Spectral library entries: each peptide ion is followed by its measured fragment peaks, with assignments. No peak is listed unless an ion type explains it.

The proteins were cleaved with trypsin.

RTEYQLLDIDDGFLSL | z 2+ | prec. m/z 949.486
102.055 : 11% <Imm-E>
120.081 : 100% <Imm-F>
136.076 : 31% <Imm-Y>
219.132 : 23% <y2>
320.125 : 7% <internal-DGF>
387.197 : 6% <b3>
678.321 : 22% <b5>
710.342 : 5% <b12^2+>
763.413 : 14% <a6>
791.407 : 32% <b6>
876.498 : 16% <a7>
904.490 : 53% <b7>
1019.518 : 77% <b8>
1132.604 : 27% <b9>
1247.633 : 23% <b10>
1362.653 : 21% <b11>
1419.676 : 68% <b12>
1538.755 : 21% <a13>
1566.749 : 38% <b13>
Estimated probability: 0.99

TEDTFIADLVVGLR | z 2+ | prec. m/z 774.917
102.055 : 11% <Imm-E>
120.081 : 64% <Imm-F>
175.119 : 10% <y1>
203.103 : 25% <a2>
231.097 : 24% <b2>
300.157 : 4% <internal-IAD>
328.115 : 6% <b3-H2O>
346.127 : 21% <b3>
364.152 : 6% <internal-DTF>
427.268 : 3% <y4-NH3>
429.167 : 15% <b4-H2O>
444.292 : 11% <y4>
447.172 : 14% <b4>
543.363 : 5% <y5>
771.474 : 38% <y7>
842.512 : 100% <y8>
955.595 : 85% <y9>
1102.663 : 41% <y10>
1203.709 : 21% <y11>
1318.742 : 34% <y12>
Estimated probability: 0.99

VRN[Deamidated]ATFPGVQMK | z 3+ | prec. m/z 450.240
104.053 : 4% <Imm-M>
120.081 : 100% <b2-NH3^2+>
147.112 : 25% <y1>
273.138 : 23% <y5-NH3^2+>
278.150 : 8% <y2>
285.153 : 9% <internal-GVQ>
371.205 : 21% <b3>
382.209 : 16% <internal-PGVQ>
406.210 : 5% <y3>
442.238 : 9% <b4>
505.282 : 6% <y4>
513.249 : 6% <internal-PGVQM>
525.277 : 22% <b5-H2O>
543.289 : 29% <b5>
562.302 : 28% <y5>
659.355 : 74% <y6>
662.362 : 29% <a6>
690.356 : 20% <b6>
769.389 : 5% <b7-H2O>
Estimated probability: 0.98

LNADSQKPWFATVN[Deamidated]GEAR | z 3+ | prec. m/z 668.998
120.081 : 39% <Imm-F>
159.089 : 12% <Imm-W>
175.116 : 14% <y1>
228.134 : 35% <b2>
246.157 : 20% <y2>
299.172 : 8% <b3>
397.169 : 5% <b4-NH3>
414.202 : 4% <b4>
432.220 : 49% <y4>
502.245 : 8% <internal-PWFA>
530.221 : 7% <y5-NH3>
547.247 : 68% <y5>
646.317 : 29% <y6>
729.359 : 5% <y7-H2O>
747.364 : 34% <y7>
800.392 : 5% <y8-H2O>
818.404 : 38% <y8>
965.472 : 22% <y9>
1040.506 : 5% <b9>
1151.553 : 11% <y10>
1230.595 : 12% <y11-H2O>
1248.602 : 100% <y11>
1376.688 : 10% <y12>
1891.908 : 11% <y17>
Estimated probability: 0.99